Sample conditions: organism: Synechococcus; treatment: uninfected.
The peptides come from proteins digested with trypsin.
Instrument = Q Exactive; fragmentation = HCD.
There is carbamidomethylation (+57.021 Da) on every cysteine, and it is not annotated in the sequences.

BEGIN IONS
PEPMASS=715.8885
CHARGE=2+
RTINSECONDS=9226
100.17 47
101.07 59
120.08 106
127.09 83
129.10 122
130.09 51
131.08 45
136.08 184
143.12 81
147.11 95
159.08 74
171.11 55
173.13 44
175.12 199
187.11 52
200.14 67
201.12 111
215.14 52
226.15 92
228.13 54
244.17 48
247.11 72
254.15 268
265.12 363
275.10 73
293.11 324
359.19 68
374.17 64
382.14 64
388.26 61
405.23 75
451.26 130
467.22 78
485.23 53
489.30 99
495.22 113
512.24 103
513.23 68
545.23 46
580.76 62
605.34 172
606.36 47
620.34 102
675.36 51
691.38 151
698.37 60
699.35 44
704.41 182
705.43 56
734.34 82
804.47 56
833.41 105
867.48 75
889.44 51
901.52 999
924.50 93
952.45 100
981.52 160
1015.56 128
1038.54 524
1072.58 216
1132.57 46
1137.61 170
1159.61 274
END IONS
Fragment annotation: y1 +K = 147.11, y4 +AGI = 388.26, y5 +T = 489.30, y6 +M = 620.34, y7 +A = 691.38, y8 +L = 804.47, y9 +P = 901.52, y9++ = 451.26, y10 +N = 1015.56, y11 +G = 1072.58, y12 +S = 1159.61, b2 +GT = 159.08, b4 +LS = 359.19, y1-H2O = 129.10, y1-NH3 = 130.09, b3-H2O = 254.15, b6-H2O = 512.24, b6-NH3 = 513.23, a2 = 131.08, a3 = 244.17
Best candidate: GTLSGNPLAMTAGIK
Est. probability: 0.99
Alternatives: n/a
Monoisotopic mass: 1429.7599 Da
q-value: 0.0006
Observed mass: 1429.762 Da
Specificity: one end was not made by the enzyme
Residues whose order the peaks leave open: G1-T2, A12-I14